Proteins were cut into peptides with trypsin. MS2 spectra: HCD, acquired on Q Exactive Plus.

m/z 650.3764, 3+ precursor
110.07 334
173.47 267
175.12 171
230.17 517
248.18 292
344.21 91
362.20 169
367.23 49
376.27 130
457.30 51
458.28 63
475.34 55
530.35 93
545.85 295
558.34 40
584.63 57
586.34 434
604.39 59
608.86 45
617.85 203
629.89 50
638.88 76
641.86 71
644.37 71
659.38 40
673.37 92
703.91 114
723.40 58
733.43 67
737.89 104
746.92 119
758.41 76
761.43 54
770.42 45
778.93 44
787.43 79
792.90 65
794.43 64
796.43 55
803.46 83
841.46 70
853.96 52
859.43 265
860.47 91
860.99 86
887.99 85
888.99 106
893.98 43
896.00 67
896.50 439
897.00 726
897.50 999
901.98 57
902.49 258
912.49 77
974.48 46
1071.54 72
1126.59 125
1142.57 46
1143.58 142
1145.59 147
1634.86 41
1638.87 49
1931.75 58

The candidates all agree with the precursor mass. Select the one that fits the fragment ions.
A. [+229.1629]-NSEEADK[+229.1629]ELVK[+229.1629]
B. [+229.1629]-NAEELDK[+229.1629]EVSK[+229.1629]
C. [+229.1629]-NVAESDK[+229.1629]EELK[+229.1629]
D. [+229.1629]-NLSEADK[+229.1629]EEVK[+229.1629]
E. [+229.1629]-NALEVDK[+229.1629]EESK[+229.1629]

Answer: D

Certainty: confident, 98%
Peak identities: 376.27 -> y1; 475.34 -> y2; 604.39 -> y3; 733.43 -> y4; 545.85 -> y5²⁺; 638.88 -> y7²⁺; 746.92 -> y9²⁺; 803.46 -> y10²⁺; 344.21 -> b1; 457.30 -> b2; 673.37 -> b4; 859.43 -> b6; 608.86 -> b7²⁺; 737.89 -> b9²⁺; 787.43 -> b10²⁺; 644.37 -> parent-H2O³⁺; 230.17 -> intact tag